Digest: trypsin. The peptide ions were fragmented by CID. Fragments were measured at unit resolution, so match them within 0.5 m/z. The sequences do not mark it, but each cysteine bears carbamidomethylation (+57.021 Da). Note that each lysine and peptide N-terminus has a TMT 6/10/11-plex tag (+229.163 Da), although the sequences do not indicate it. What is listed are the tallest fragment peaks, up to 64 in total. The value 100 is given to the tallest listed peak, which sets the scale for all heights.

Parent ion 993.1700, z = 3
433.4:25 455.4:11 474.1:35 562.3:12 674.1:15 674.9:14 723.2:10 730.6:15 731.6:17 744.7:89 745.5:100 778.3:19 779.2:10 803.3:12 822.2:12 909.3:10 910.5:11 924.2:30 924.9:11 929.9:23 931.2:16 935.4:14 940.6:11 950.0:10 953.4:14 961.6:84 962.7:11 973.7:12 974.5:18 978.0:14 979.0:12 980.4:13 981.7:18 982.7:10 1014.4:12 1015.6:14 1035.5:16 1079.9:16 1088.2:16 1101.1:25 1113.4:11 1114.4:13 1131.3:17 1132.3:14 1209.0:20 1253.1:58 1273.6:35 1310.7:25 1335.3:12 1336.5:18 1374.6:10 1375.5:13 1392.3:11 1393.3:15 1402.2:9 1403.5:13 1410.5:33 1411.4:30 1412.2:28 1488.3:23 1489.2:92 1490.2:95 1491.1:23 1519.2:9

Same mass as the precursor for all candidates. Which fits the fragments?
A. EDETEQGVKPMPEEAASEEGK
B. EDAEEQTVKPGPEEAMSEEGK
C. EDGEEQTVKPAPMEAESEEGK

Answer B: EDAEEQTVKPGPEEAMSEEGK.

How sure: high, 99%
Fragment assignments: 433.4 [y2]; 455.4 [y6++]; 474.1 [b2]; 562.3 [y3]; 674.1 [b4]; 744.7 [b9++]; 745.5 [y12++]; 778.3 [y5]; 779.2 [y5 M+1]; 803.3 [b5]; 822.2 [b11++]; 909.3 [y6]; 924.2 [y13++]; 931.2 [b6]; 935.4 [b13++]; 973.7 [y14++]; 980.4 [y7]; 1014.4 [b7-H2O]; 1088.2 [y16++]; 1113.4 [b8-H2O]; 1114.4 [b8-NH3]; 1131.3 [b8]; 1132.3 [b8 M+1]; 1273.6 [b19++]; 1335.3 [y10]